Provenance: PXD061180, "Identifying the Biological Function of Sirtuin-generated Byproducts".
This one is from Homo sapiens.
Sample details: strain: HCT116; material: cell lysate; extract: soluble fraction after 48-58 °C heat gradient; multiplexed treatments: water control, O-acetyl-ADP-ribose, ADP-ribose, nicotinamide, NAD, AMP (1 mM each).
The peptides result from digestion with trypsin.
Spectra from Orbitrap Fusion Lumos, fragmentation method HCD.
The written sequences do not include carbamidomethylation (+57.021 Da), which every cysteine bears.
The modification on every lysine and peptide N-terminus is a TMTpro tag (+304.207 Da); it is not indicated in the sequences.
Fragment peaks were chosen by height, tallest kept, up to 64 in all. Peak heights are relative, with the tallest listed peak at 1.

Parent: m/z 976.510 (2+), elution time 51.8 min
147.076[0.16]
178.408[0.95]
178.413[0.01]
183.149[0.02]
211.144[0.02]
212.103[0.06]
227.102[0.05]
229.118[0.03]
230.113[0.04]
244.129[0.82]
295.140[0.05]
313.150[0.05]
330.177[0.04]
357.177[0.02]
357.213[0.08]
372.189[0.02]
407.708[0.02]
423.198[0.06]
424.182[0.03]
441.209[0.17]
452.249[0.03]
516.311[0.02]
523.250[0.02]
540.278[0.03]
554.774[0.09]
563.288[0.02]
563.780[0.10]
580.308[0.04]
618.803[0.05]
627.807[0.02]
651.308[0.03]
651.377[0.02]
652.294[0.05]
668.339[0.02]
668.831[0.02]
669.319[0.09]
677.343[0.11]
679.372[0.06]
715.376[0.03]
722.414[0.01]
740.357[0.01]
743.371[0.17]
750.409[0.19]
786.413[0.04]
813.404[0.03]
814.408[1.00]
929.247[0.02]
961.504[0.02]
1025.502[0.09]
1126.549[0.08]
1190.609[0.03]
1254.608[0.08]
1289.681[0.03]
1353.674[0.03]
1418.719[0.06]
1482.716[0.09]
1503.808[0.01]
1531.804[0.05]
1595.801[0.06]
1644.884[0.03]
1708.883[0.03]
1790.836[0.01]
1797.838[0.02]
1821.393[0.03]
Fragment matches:
147.076,y1 +Q
244.129,y2 +P
357.213,y3 +L
452.249,b1 +M(ox)
580.308,b2 +Q
743.371,b3 +Y
814.408,b4 +A
1025.502,b6 +PN
1126.549,b7 +T
1254.608,b8 +Q
1353.674,b9 +V
1482.716,b10 +E
1595.801,b11 +I
1708.883,b12 +L
227.102,y2-NH3
516.311,b2-CH4SO
679.372,b3-CH4SO
750.409,b4-CH4SO
961.504,b6-CH4SO
1190.609,b8-CH4SO
1289.681,b9-CH4SO
1418.719,b10-CH4SO
1531.804,b11-CH4SO
1644.884,b12-CH4SO
715.376,a3
786.413,a4
183.149,internal LP-CO
211.144,internal LP
212.103,internal PN
229.118,internal VE
230.113,internal TQ
295.140,internal PNT-H2O
313.150,internal PNT
357.177,internal QVE
441.209,internal PNTQ
540.278,internal PNTQV
669.319,internal PNTQVE
Call: M(ox)QYAPNTQVEILPQ
Confidence in the match: 99%
Alternatives: n/a
Mods: oxidation on M1 | Theoretical neutral mass: 1951.0046 Da | Share of listed intensity explained: 68% | Bond coverage: 12 of 13 | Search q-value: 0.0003 | Source protein: Macrophage-capping protein (CAPG, P40121) | Location: 320-333 | Organism: Homo sapiens | Observed mass: 1951.005 Da | Order not fixed by the main ion series: P5-N6